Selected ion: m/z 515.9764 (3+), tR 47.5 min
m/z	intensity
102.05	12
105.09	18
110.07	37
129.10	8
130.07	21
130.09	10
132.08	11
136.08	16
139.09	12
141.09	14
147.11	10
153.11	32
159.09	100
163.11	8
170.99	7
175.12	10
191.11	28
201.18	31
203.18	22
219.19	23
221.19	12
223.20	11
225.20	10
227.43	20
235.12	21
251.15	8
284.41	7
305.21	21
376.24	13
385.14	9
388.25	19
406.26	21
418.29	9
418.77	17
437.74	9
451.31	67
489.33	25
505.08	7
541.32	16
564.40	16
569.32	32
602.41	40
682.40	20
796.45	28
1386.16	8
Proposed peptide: [+304.2054]-TYLNWIK[+304.2054]
Confidence: 0.99
Elemental formula: C60[13C]14H116N16[15N]2O17
Calculated monoisotopic mass: 1544.9176 Da
Cleavages seen: 6 of 6
Observed mass: 1544.907 Da
Residues the ladder does not order: none
Matched peaks:
| m/z | ion |
|---|---|
| 136.08 | imm Y |
| 159.09 | imm W |
| 305.21 | cleaved tag |
| 406.26 | b1 |
| 451.31 | y1 |
| 541.32 | a2 |
| 564.40 | y2 |
| 569.32 | b2 |
| 682.40 | b3 |
| 796.45 | b4 |

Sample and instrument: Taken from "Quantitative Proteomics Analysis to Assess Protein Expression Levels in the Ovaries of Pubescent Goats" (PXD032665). The sample material stems from Capra hircus. Experimental condition: strain: Anhui white goat; material: ovary; itraq mix: prepubertal and pubertal ovaries. Proteins were subjected to digestion with trypsin. Data acquired on Q Exactive HF.